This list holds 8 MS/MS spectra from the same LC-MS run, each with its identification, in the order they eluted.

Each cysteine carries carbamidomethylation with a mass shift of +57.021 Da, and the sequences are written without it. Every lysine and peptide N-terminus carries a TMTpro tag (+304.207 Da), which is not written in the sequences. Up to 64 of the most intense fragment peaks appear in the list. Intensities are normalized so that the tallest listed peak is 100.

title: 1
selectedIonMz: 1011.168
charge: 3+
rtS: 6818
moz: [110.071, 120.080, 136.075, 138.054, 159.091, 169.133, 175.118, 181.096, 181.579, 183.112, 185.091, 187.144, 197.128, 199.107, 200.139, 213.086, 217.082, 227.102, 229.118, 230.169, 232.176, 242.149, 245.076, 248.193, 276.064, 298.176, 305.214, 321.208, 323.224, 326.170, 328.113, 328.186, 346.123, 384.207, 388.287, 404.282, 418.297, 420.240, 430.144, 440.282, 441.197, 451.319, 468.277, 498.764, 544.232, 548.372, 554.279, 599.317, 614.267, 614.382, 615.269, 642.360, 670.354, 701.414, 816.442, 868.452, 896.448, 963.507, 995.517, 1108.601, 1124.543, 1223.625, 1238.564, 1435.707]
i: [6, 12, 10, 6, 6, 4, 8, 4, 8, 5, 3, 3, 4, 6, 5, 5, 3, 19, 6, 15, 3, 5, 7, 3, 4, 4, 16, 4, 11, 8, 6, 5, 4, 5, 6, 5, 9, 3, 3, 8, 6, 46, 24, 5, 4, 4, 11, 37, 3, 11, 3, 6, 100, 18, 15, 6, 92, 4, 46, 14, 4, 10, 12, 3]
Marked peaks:
| m/z | ion |
|---|---|
| 451.32 | y1 |
| 614.38 | y2 |
| 701.41 | y3 |
| 816.44 | y4 |
| 963.51 | y5 |
| 1238.56 | y7 |
| 468.28 | b1 |
| 599.32 | b2 |
| 670.35 | b3 |
| 896.45 | b5 |
| 995.52 | b6 |
| 1108.60 | b7 |
| 1223.63 | b8 |
| 1124.54 | y16-NH3++ |
| 1435.71 | b10-H2O |
| 440.28 | a1 |
| 642.36 | a3 |
| 868.45 | a5 |
| 199.11 | int PE-CO |
| 217.08 | int DE-CO |
| 227.10 | int PE |
| 229.12 | int EV |
| 242.15 | int IQ |
| 245.08 | int DE |
| 276.06 | int DC |
| 326.17 | int PEV |
| 328.11 | int DET-H2O |
| 328.19 | int VLD |
| 346.12 | int DET |
| 554.28 | int PEVLD |
| 120.08 | imm(F) |
| 136.08 | imm(Y) |
| 305.21 | whole tag |
Plausible peptides:
  YMAPEVLDETIQVDCFDSYK (99%)
Order taken from the database: P4-E5, E9-V13, D14-C15

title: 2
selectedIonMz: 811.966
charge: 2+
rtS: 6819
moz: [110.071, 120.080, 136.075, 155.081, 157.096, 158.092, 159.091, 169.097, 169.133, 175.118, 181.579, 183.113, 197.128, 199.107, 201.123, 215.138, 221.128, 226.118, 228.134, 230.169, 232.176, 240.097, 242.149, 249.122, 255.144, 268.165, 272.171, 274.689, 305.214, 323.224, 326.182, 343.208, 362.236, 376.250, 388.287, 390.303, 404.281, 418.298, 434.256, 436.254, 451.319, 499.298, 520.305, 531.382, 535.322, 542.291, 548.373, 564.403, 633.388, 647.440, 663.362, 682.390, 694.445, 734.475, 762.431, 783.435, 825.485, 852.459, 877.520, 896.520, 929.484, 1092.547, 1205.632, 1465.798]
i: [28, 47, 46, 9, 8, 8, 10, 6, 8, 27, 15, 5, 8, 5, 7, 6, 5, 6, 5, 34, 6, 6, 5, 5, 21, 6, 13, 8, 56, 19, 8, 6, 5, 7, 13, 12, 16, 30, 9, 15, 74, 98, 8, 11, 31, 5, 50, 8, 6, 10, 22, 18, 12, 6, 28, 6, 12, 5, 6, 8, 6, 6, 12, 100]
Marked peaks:
| m/z | ion |
|---|---|
| 175.12 | y1 |
| 272.17 | y2 |
| 343.21 | y3 |
| 499.30 | y5 |
| 929.48 | y9 |
| 1092.55 | y10 |
| 1205.63 | y11 |
| 418.30 | b1 |
| 531.38 | b2 |
| 694.45 | b3 |
| 825.49 | b4 |
| 896.52 | b5 |
| 158.09 | y1-NH3 |
| 255.14 | y2-NH3 |
| 326.18 | y3-NH3 |
| 390.30 | a1 |
| 228.13 | int GVA |
| 268.17 | int VAP |
| 136.08 | imm(Y) |
| 305.21 | whole tag |
Plausible peptides:
  LLYMAIDGVAPR (99%)
Order taken from the database: I6-D7, G8-V9
Likely also present: ETQVILLDTPGIISPVK, 3+, precursor 811.16. Ions: y1 451.32, y3 647.44, b3 663.36, y4 734.48, b4 762.43

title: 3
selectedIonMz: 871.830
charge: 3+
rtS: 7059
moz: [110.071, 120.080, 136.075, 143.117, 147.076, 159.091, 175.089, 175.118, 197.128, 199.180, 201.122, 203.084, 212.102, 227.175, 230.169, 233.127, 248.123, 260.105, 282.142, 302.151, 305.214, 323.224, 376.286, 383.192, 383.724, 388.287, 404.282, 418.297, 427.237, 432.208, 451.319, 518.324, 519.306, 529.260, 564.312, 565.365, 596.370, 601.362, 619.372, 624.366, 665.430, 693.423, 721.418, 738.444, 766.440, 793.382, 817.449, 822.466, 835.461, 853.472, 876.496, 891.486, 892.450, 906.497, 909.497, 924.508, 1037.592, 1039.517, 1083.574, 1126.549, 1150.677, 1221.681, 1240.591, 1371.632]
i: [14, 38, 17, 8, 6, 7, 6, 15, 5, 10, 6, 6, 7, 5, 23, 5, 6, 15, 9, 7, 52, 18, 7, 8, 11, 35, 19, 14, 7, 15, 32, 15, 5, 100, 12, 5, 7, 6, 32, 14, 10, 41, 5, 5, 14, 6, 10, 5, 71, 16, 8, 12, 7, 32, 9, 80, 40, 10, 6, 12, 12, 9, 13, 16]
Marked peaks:
| m/z | ion |
|---|---|
| 147.08 | y1 |
| 248.12 | y2 |
| 432.21 | y4 |
| 529.26 | y5 |
| 1221.68 | y8 |
| 404.28 | b1 |
| 518.32 | b2 |
| 619.37 | b3 |
| 766.44 | b4 |
| 853.47 | b5 |
| 924.51 | b6 |
| 1037.59 | b7 |
| 1150.68 | b8 |
| 601.36 | b3-H2O |
| 835.46 | b5-H2O |
| 906.50 | b6-H2O |
| 376.29 | a1 |
| 738.44 | a4 |
| 199.18 | int LL-CO |
| 227.18 | int LL |
| 282.14 | int PPS |
| 383.19 | int PPST |
| 596.37 | int YK |
| 693.42 | int PYK |
| 822.47 | int EPYK |
| 120.08 | imm(F) |
| 136.08 | imm(Y) |
| 305.21 | whole tag |
Plausible peptides:
  VNTFSALLLEPYKPPSTQ (99%)
Order taken from the database: L9-E10, P11-K13, P15-S16

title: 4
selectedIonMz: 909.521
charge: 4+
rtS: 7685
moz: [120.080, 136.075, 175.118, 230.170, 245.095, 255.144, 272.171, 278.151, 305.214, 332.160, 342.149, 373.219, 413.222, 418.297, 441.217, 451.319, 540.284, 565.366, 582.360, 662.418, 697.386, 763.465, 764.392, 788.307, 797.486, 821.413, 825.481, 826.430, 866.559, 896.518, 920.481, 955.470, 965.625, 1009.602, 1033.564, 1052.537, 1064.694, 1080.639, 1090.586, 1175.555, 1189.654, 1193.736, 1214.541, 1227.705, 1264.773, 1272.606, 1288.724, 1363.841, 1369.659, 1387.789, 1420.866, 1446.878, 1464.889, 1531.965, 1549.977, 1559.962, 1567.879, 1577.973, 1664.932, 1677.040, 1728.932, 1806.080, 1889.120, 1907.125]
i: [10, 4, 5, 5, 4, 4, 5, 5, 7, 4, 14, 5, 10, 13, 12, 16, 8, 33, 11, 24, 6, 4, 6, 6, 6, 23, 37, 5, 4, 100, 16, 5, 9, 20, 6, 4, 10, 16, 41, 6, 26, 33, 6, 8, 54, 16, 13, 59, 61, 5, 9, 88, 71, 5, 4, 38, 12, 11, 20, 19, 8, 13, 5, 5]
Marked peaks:
| m/z | ion |
|---|---|
| 175.12 | y1 |
| 272.17 | y2 |
| 373.22 | y3 |
| 764.39 | y6 |
| 821.41 | y7 |
| 920.48 | y8 |
| 1033.56 | y9 |
| 1090.59 | y10 |
| 1189.65 | y11 |
| 1288.72 | y12 |
| 1387.79 | y13 |
| 1728.93 | y16 |
| 866.56 | b2 |
| 965.63 | b3 |
| 1064.69 | b4 |
| 1193.74 | b5 |
| 1264.77 | b6 |
| 1363.84 | b7 |
| 1464.89 | b8 |
| 1577.97 | b9 |
| 1677.04 | b10 |
| 1806.08 | b11 |
| 1907.13 | b12 |
| 255.14 | y2-NH3 |
| 1567.88 | y15-CH4SO |
| 1664.93 | y16-CH4SO |
| 1446.88 | b8-H2O |
| 1559.96 | b9-H2O |
| 1889.12 | b12-H2O |
| 1549.98 | a9 |
| 245.10 | int PM[Oxidation] |
| 342.15 | int PPM[Oxidation] |
| 441.22 | int PPM[Oxidation]V |
| 540.28 | int PPM[Oxidation]VV |
| 136.08 | imm(Y) |
| 305.21 | whole tag |
Plausible peptides:
  KEVVEAVTIVETPPM[Oxidation]VVVGIVGYVETPR (99%)
Order taken from the database: K1-E2, P13-M15, Y23-E25
Likely also present: LFPYALAFMPPGYEEDMK, 3+, precursor 909.81. Ions: y1 451.32, b2 565.37, y2 582.36, b3 662.42, y3 697.39, b4 825.48, y4 826.43, b5 896.52, y5 955.47, b6 1009.60, b7 1080.64, y7 1175.56, b8 1227.71, y8 1272.61, y9 1369.66

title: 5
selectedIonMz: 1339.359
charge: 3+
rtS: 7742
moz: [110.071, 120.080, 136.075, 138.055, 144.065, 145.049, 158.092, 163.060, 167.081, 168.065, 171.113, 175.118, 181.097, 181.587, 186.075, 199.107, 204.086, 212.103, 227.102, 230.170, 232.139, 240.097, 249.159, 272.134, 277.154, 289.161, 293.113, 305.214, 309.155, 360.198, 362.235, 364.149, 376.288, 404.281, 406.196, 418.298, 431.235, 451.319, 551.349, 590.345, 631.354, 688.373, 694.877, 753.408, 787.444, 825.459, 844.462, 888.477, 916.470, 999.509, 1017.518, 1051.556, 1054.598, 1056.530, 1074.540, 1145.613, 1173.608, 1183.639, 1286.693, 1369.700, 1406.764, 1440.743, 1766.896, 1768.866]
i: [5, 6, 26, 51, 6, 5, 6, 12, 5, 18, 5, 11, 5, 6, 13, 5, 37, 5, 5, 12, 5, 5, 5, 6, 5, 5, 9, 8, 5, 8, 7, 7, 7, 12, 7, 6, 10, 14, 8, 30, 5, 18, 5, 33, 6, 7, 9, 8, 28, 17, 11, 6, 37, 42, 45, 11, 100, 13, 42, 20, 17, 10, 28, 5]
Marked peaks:
| m/z | ion |
|---|---|
| 175.12 | y1 |
| 232.14 | y2 |
| 289.16 | y3 |
| 360.20 | y4 |
| 431.24 | y5 |
| 631.35 | y7 |
| 688.37 | y8 |
| 787.44 | y9 |
| 844.46 | y10 |
| 1054.60 | y12 |
| 1183.64 | y13 |
| 1369.70 | y15 |
| 1440.74 | y16 |
| 1766.90 | y19 |
| 362.24 | b1 |
| 590.35 | b3 |
| 753.41 | b4 |
| 916.47 | b5 |
| 1017.52 | b6 |
| 1074.54 | b7 |
| 1173.61 | b8 |
| 1286.69 | b9 |
| 158.09 | y1-NH3 |
| 272.13 | y3-NH3 |
| 999.51 | b6-H2O |
| 1056.53 | b7-H2O |
| 888.48 | a5 |
| 1145.61 | a8 |
| 171.11 | int AV |
| 181.10 | int PT-H2O |
| 199.11 | int PT |
| 227.10 | int EP |
| 249.16 | int IY-CO |
| 277.15 | int IY |
| 293.11 | int YE |
| 364.15 | int YEA |
| 406.20 | int IYE |
| 136.08 | imm(Y) |
| 305.21 | whole tag |
Plausible peptides:
  GLDYYTGVIYEAVLLQM[Oxidation]PTQAGEEPLGVGSIAAGGR (99%)
Order taken from the database: L2-D3, Y10-M17, P18-Q20, G22-E23, P25-L26, S30-I31

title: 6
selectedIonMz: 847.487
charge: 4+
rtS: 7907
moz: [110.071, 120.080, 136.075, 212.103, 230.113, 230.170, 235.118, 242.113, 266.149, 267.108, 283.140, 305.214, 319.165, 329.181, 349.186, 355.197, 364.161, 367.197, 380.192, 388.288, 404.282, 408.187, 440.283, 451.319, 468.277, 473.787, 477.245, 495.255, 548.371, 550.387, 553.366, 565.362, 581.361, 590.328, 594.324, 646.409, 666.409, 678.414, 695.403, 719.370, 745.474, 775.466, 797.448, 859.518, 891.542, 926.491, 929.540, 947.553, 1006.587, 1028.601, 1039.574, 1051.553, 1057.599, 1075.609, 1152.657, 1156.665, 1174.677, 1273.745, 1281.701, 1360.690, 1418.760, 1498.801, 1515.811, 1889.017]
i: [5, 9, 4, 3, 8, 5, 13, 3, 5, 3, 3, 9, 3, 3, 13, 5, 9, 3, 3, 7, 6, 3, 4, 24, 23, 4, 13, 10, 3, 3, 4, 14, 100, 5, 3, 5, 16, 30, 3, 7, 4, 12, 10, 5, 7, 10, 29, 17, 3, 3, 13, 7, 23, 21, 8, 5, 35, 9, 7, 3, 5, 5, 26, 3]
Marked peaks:
| m/z | ion |
|---|---|
| 451.32 | y1 |
| 565.36 | y2 |
| 666.41 | y3 |
| 797.45 | y4 |
| 926.49 | y5 |
| 1039.57 | y6 |
| 1152.66 | y7 |
| 1281.70 | y8 |
| 1418.76 | y9 |
| 1515.81 | y10 |
| 1057.60 | y16++ |
| 1156.67 | y18++ |
| 468.28 | b1 |
| 581.36 | b2 |
| 678.41 | b3 |
| 775.47 | b4 |
| 947.55 | b6 |
| 1075.61 | b7 |
| 1174.68 | b8 |
| 1273.75 | b9 |
| 929.54 | b6-H2O |
| 440.28 | a1 |
| 553.37 | a2 |
| 212.10 | int TQ-H2O |
| 230.11 | int TQ |
| 235.12 | int PH |
| 266.15 | int PPA |
| 267.11 | int HE |
| 329.18 | int TQV |
| 364.16 | int PHE |
| 367.20 | int PPAT |
| 380.19 | int HEI |
| 477.25 | int LPHE |
| 495.26 | int PPATQ |
| 590.33 | int PHEIL |
| 594.32 | int PPATQV |
| 719.37 | int PHEILE |
| 110.07 | imm(H) |
| 136.08 | imm(Y) |
| 305.21 | whole tag |
Plausible peptides:
  YLPPATQVVLISATLPHEILEMTNK (99%)
Order taken from the database: A5-T6, L10-L15
Likely also present: IEVVNFLVPNAVYDIVK, 3+, precursor 847.50. Ions: y2 550.39, b3 646.41, b4 745.47, b5 859.52, b6 1006.59

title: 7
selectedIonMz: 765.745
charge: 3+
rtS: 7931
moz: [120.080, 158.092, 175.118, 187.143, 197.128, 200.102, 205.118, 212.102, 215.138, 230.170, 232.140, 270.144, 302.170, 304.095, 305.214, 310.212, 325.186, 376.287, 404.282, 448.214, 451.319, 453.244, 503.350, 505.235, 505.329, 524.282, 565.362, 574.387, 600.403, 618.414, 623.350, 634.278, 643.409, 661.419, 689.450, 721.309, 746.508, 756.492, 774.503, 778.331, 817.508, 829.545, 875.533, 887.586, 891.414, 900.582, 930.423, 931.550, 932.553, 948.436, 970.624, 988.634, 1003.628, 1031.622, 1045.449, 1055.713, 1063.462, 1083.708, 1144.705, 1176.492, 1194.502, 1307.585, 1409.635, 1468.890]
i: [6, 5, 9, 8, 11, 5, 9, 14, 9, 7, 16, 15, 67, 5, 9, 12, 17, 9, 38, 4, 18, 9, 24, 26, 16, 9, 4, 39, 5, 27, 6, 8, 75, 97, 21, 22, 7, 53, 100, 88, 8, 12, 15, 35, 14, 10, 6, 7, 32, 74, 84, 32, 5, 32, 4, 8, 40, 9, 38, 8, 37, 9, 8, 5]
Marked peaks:
| m/z | ion |
|---|---|
| 175.12 | y1 |
| 232.14 | y2 |
| 448.21 | y4 |
| 505.24 | y5 |
| 634.28 | y6 |
| 721.31 | y7 |
| 778.33 | y8 |
| 891.41 | y9 |
| 948.44 | y10 |
| 1063.46 | y11 |
| 1194.50 | y12 |
| 1307.59 | y13 |
| 404.28 | b1 |
| 503.35 | b2 |
| 574.39 | b3 |
| 661.42 | b4 |
| 774.50 | b5 |
| 887.59 | b6 |
| 988.63 | b7 |
| 158.09 | y1-NH3 |
| 930.42 | y10-H2O |
| 1045.45 | y11-H2O |
| 1176.49 | y12-H2O |
| 643.41 | b4-H2O |
| 756.49 | b5-H2O |
| 970.62 | b7-H2O |
| 1083.71 | b8-H2O |
| 376.29 | a1 |
| 746.51 | a5 |
| 187.14 | int LT-CO |
| 197.13 | int LT-H2O |
| 215.14 | int LT |
| 304.10 | int MDG |
| 305.21 | whole tag |
Plausible peptides:
  VVASLLTLMDGIGSEGSEGR (99%)
Order taken from the database: S17-E18

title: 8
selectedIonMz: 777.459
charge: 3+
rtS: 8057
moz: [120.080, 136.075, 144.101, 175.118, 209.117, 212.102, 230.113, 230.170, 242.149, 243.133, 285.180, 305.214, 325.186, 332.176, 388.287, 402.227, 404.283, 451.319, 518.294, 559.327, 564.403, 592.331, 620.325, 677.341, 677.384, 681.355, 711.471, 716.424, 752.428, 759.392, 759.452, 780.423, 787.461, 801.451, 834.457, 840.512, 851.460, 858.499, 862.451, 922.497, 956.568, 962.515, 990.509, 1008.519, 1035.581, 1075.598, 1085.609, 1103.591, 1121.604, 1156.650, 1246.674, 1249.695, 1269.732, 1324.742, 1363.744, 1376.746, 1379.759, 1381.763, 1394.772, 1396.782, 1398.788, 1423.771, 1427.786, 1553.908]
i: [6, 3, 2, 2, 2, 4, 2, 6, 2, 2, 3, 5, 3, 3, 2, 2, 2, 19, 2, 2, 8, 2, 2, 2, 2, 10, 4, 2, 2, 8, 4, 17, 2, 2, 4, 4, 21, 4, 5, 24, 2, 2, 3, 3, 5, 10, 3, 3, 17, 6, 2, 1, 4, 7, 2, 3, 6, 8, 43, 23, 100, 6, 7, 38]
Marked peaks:
| m/z | ion |
|---|---|
| 451.32 | y1 |
| 564.40 | y2 |
| 711.47 | y3 |
| 840.51 | y4 |
| 681.36 | b4 |
| 780.42 | b5 |
| 851.46 | b6 |
| 922.50 | b7 |
| 1035.58 | b8 |
| 716.42 | b5-CH4SO |
| 787.46 | b6-CH4SO |
| 858.50 | b7-CH4SO |
| 1246.67 | b10-H2O |
| 752.43 | a5 |
| 212.10 | int ASA-H2O |
| 230.11 | int ASA |
| 242.15 | int AVA |
| 120.08 | imm(F) |
| 305.21 | whole tag |
Plausible peptides:
  M[Oxidation]ASAVAAIQTLLEFLK (99%)
Order taken from the database: M1-A4, Q9-L12

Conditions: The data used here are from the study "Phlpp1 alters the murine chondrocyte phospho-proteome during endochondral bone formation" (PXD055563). This one is from Mus musculus. Sample conditions: material: chondrocytes; extract: total protein (unenriched); fraction: 09. The proteins underwent trypsin digestion. Instrument used: Orbitrap Fusion Lumos.